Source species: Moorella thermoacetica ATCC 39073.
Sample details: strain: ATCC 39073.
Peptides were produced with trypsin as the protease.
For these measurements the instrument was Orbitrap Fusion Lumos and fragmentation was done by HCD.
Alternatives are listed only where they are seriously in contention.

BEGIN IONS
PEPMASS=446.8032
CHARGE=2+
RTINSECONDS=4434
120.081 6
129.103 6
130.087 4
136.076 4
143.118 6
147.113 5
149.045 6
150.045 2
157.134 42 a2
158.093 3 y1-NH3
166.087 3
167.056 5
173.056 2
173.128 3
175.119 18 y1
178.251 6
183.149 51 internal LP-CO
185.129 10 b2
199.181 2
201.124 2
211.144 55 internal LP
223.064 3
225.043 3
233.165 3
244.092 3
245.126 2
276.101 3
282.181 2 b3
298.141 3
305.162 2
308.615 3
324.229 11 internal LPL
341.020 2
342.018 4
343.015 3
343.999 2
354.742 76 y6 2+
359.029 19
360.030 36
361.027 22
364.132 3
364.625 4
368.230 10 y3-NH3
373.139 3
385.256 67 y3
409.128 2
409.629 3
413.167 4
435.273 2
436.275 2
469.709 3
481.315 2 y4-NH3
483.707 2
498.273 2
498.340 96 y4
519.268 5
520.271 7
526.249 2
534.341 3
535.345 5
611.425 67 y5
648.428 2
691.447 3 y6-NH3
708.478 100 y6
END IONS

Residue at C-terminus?
Arginine (R).

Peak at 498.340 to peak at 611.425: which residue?
Difference 113.085, in line with leucine or isoleucine (L/I) (residue mass 113.084).

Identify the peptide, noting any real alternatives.
  ALPLLPLR [secure]

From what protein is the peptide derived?
Lon protease (lon, Q2RL28), residues 4 to 11; it is shared, with other genes numbering 1.